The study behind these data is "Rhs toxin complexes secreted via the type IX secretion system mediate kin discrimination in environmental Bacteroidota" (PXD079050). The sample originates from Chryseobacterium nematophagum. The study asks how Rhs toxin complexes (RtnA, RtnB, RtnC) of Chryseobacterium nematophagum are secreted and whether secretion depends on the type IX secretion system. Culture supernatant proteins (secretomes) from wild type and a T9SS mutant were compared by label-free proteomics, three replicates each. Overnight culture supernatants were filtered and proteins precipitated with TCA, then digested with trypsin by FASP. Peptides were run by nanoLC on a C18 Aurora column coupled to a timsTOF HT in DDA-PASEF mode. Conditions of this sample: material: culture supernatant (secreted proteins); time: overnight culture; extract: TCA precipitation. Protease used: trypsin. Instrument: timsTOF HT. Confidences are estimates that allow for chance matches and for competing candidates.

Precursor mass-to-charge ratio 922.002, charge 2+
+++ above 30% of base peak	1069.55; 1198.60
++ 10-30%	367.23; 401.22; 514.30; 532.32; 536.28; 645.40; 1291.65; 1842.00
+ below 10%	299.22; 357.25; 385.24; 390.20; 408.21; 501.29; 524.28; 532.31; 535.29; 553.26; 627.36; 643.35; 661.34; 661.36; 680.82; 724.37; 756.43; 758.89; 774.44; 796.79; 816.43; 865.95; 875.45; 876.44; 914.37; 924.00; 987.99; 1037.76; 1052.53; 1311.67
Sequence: ALSIFIEPPSIEELER
Confidence: 90%
Also possible: none close
Mods: none
Formula: C84H135N19O27
Matched intensity: 54%
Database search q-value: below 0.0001
Protein: Guanylate kinase (gmk, A0A3M7TIH7)
Measured neutral mass: 1841.989 Da
Order not shown by the fragments: A1-I4, S10-R16
Ion assignments: 875.45: y7; 1069.55: y9; 535.29: y9²⁺; 1198.60: y10; 1311.67: y11; 385.24: b4; 532.31: b5; 645.40: b6; 774.44: b7; 1052.53: y9-NH3; 367.23: b4-H2O; 514.30: b5-H2O; 756.43: b7-H2O; 357.25: a4; 390.20: internal-FIE